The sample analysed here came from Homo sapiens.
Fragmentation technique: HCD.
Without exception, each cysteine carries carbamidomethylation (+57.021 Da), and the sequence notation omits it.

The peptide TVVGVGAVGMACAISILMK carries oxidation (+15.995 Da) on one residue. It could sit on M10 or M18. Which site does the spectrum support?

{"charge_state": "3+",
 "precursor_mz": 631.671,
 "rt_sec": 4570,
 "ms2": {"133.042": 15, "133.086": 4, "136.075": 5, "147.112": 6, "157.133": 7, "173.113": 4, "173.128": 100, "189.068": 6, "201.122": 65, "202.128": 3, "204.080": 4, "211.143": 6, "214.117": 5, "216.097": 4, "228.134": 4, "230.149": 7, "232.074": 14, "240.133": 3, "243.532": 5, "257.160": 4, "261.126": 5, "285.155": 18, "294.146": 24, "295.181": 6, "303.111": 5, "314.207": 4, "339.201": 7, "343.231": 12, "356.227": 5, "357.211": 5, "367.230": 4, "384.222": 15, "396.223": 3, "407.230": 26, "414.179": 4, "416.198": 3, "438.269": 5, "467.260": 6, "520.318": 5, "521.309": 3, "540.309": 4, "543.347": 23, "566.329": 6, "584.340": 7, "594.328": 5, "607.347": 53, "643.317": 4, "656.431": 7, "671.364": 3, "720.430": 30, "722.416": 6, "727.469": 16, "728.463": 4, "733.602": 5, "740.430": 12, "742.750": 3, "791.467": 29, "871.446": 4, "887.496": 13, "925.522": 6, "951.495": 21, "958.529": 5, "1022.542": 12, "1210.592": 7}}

With the modification at M18, the peptide reads TVVGVGAVGMACAISILM(ox)K. Ion evidence (y5 at 607.347, y6 at 720.430 and y7 at 791.467) fits M18, not M10.

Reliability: secure
What each peak is: a2 173.13, b2 201.12, y5 607.35, y6 720.43, y7 791.47, y3 407.23, y2 294.15, y5-64 543.35, y8 951.50, int. GVGA 285.16, y7-64 727.47, immonium C(cam) 133.04, int. AC 232.07, y8-64 887.50, b9 740.43, y3-64 343.23, y9 1022.54, y11 1210.59, y6-64 656.43, b7 584.34, b4-18 339.20, y2-64 230.15, b7-18 566.33, y1 147.11, b9-18 722.42, int. GM 189.07, int. GVG 214.12, y9-64 958.53, b4 357.21, b5-18 438.27, int. ACA 303.11, y4 520.32, int. LM(ox) 261.13, int. ISI 314.21, int. AC-28 204.08, int. VGA 228.13, int. ACAI 416.20, b2 isotope 202.13